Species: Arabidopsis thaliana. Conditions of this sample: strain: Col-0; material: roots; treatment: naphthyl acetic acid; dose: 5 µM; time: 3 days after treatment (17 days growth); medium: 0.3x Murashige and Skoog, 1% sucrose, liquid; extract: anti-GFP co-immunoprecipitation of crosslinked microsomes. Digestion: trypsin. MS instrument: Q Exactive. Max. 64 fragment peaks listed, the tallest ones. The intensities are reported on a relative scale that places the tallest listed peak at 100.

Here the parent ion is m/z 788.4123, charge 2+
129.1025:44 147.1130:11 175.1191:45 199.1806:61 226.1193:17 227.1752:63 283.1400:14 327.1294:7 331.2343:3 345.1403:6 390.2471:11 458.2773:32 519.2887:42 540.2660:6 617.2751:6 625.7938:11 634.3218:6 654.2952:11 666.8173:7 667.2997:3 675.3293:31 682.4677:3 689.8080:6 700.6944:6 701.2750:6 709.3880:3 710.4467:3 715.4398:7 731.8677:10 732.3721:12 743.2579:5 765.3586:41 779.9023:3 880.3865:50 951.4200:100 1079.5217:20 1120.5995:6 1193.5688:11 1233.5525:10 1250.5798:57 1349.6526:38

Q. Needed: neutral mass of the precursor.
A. 1574.810 Da, calculated as (m/z − 1.00728) × 2.

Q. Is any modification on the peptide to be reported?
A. None to report.

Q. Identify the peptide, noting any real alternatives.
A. ILVGNKADMDESKR
ID confidence: 99%
Alternative assignments: none found

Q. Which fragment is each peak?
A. 175.1191 -> y1; 199.1806 -> a2; 227.1752 -> b2; 390.2471 -> y3; 519.2887 -> y4; 540.2660 -> y9^2; 617.2751 -> y11-NH3^2; 625.7938 -> y11^2; 634.3218 -> y5; 666.8173 -> y12-NH3^2; 675.3293 -> y12^2; 731.8677 -> y13^2; 732.3721 -> y13^2 M+1; 765.3586 -> y6; 779.9023 -> parent-NH3^2; 880.3865 -> y7; 951.4200 -> y8; 1079.5217 -> y9; 1193.5688 -> y10; 1233.5525 -> y11-NH3; 1250.5798 -> y11; 1349.6526 -> y12

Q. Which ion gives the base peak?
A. The peak at m/z 951.4200 is y8: the last 8 residues (ADMDESKR), charge 1+.

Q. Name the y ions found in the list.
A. y1, y3, y4, y5, y6, y7, y8, y9, y10, y11, y12 and y13.

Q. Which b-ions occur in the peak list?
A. b2.

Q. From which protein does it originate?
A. Ras-related protein RABE1a (RABE1A, O24466), residues 124 to 137 (other genes whose proteins hold it: 6).